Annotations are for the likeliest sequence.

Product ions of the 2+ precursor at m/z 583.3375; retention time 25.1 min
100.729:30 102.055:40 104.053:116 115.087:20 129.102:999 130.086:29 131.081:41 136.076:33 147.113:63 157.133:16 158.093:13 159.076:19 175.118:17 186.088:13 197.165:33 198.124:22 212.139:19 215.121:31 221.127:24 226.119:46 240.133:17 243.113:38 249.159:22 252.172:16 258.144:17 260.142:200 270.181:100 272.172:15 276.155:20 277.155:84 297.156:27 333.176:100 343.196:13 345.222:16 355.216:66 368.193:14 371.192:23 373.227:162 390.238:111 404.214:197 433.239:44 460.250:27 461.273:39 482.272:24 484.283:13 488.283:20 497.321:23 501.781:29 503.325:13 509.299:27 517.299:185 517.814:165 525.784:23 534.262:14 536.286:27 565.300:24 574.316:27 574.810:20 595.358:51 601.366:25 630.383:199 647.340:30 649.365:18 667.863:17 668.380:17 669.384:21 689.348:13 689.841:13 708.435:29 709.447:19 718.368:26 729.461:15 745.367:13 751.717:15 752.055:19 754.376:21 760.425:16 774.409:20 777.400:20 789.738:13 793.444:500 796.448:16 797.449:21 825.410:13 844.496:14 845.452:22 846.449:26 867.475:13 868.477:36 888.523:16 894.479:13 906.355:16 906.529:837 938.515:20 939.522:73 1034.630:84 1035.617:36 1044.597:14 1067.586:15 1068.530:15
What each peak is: y1 +K (147.113), y2 +E (276.155), y3 +G (333.176), y4 +A (404.214), y5 +I (517.299), y6 +I (630.383), y7 +Y (793.444), y8 +L (906.529), y9 +K (1034.630), y9++ (517.814), b2 +MK (260.142), b3 +L (373.227), b4 +Y (536.286), y1-H2O (129.102), y1-NH3 (130.086), y2-H2O (258.144), y8-H2O (888.523), y9-NH3++ (509.299), b2-NH3 (243.113), b3-H2O (355.216), internal LY-CO (249.159), internal LY (277.155), internal IAGE (371.192), internal LYI (390.238), internal YIIA (461.273), internal LYII (503.325), E immonium (102.055), M immonium (104.053), Y immonium (136.076)
Hits: {"MKLYIIAGEK": 0.99}
Modifications: none
Formula: C54H92N12O14S
Precursor mass error: +2.4 ppm
Share of listed intensity explained: 73%
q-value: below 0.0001
Protein: Lipid-A-disaccharide synthase (Amuc_2052, B2UP91)
Residues: 5-14
Organism: Akkermansia muciniphila
Observed mass: 1164.660 Da
Residues whose order the peaks leave open: none
Likely co-fragmented peptide: PRDIIILECTEAKAEGKPTSR (4+), giving y1 (175.118), y4 (460.250), b4 (482.272), b5 (595.358), b6 (708.435), y7 (774.409), y8 (845.452)

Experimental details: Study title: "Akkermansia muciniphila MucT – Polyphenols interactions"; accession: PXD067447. Taxonomy: Akkermansia muciniphila ATCC BAA-835. The sample: strain: MucT (ATCC BAA-835); material: cells; medium: basal medium; treatment: vehicle control; time: 21 h. Proteins were cut into peptides with trypsin. Which instrument and fragmentation? Orbitrap Exploris 480 and HCD.